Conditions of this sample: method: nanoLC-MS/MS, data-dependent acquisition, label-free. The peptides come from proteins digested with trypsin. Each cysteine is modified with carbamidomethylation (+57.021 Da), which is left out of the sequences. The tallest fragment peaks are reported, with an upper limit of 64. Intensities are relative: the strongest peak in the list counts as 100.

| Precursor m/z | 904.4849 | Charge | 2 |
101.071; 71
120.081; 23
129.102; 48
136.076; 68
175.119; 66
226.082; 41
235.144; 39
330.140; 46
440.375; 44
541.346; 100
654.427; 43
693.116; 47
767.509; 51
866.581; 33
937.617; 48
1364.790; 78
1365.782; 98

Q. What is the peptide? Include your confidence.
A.
* NSQNPNSEAVLLPVAVR [0.99]

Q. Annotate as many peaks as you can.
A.
mz,ion
175.12,y1
541.35,y5
654.43,y6
767.51,y7
866.58,y8
937.62,y9
1364.79,y13
330.14,b3
101.07,Q immonium
1365.78,y13 iso1

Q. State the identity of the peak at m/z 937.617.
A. m/z 937.617 is assigned as y9, that is, the last 9 residues (AVLLPVAVR), charge 1+.

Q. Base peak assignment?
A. For m/z 541.346, the assignment is y5: the last 5 residues (PVAVR), charge 1+.